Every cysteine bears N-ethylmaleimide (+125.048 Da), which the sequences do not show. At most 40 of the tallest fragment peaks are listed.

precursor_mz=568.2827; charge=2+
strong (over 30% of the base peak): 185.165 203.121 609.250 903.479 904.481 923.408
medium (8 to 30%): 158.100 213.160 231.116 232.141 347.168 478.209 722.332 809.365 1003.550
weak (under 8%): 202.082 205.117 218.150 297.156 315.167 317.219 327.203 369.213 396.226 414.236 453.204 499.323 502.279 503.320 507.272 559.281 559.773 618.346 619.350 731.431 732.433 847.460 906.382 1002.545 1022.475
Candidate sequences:
1. LVNSLMMN(deam)GR (near certain)
Mods: deamidation on N8
Chemical formula: C46H82N14O15S2
Calculated monoisotopic mass: 1134.5526 Da
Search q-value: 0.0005
Neutral mass: 1134.551 Da
Order not fixed by the main ion series: G9-R10
Peaks accounted for:
185.165 a_2
202.082 int(NS)
213.160 b_2
232.141 y_2
297.156 int(NSL-H2O)
315.167 int(NSL)
327.203 b_3
347.168 y_3
396.226 b_4-H2O
414.236 b_4
453.204 y_8-H2O^2
478.209 y_4
559.281 prec-H2O^2
559.773 prec-NH3^2
609.250 y_5
722.332 y_6
809.365 y_7
906.382 y_8-NH3
923.408 y_8
1022.475 y_9

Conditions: Organisms in this study: Yarrowia lipolytica and Rhodotorula toruloides. Sample conditions: strain: IFO0880; material: cells; method: label-free data-dependent acquisition, Orbitrap Fusion Lumos. Enzyme: trypsin. Peptide fragmentation: HCD.